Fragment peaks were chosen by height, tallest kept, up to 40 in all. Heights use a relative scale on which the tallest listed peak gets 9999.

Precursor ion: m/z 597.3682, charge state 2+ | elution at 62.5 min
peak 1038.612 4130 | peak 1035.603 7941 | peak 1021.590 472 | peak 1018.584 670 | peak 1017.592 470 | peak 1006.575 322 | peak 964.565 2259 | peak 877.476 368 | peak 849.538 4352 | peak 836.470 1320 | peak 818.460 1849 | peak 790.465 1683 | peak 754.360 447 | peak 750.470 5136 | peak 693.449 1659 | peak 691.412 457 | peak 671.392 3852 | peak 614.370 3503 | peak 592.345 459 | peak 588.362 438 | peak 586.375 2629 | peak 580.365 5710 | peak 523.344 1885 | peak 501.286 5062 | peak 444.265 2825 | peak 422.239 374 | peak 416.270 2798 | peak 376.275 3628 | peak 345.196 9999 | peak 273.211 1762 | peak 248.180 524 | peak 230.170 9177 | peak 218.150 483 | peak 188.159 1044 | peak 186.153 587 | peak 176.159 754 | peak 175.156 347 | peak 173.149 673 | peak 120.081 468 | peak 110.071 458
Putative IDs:
1. [+229.1629]-DVGLGFK[+229.1629] (99%)
Mass error: -0.3 ppm | Explained intensity: 72% | Protein: Small ribosomal subunit protein uS17 (RpS11, Q0E9B6) | Taxon: Drosophila melanogaster | Precursor neutral mass: 1192.722 Da | Order taken from the database: none
Ion assignments:
m/z 376.275: y1
m/z 523.344: y2
m/z 580.365: y3
m/z 693.449: y4
m/z 750.470: y5
m/z 849.538: y6
m/z 345.196: b1
m/z 444.265: b2
m/z 501.286: b3
m/z 614.370: b4
m/z 671.392: b5
m/z 818.460: b6
m/z 416.270: a2
m/z 586.375: a4
m/z 790.465: a6
m/z 588.362: p-18^2
m/z 120.081: immonium F
m/z 230.170: cleaved tag

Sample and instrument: Source species: Drosophila melanogaster. Sample details: material: embryos; time: 18-24 h after egg laying; extract: anti-HA immunoprecipitation; mixed conditions: BRWD3-HA IP and Oregon-R control IP, 3 replicates each. The peptides result from digestion with trypsin. Instrument: Orbitrap Fusion (fragmentation by HCD).